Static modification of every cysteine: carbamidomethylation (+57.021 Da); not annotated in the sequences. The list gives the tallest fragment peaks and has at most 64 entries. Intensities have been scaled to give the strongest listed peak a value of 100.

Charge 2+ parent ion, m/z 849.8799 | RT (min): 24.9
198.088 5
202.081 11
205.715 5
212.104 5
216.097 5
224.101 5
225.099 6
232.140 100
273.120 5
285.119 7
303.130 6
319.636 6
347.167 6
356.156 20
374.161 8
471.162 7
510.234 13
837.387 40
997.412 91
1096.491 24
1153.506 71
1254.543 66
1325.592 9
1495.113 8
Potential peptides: {"ATNSATGVCGGNVYN[+0.9840]GR": "99%"}
Matched intensity: 92%
Bond coverage: 9 of 16
Species: Leishmania mexicana
Neutral mass: 1697.745 Da
Residues whose order the peaks leave open: A1-S4, G10-V13, G16-R17
Identified fragments:
232.140 → y(2)
997.412 → y(9)
1153.506 → y(11)
1254.543 → y(12)
837.387 → y(8)
1096.491 → y(10)
356.156 → b(4)-18
510.234 → y(4)
202.081 → internal NS
1325.592 → y(13)
374.161 → b(4)
285.119 → internal TNS-18
303.130 → internal TNS
347.167 → y(3)
273.120 → internal NSA
216.097 → internal TN
198.088 → internal TN-18

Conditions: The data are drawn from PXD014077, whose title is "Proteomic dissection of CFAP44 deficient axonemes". This sample is of Leishmania mexicana MHOM/GT/2001/U1103 origin. Sample details: strain: MHOM/GT/2001/U1103 Cas9 T7; material: flagellar skeletons (axonemes) of promastigotes; genotype: parental (Cas9 T7); extract: detergent- and salt-insoluble flagellar skeleton fraction. Enzyme: trypsin. Instrument: Q Exactive; fragmentation: HCD.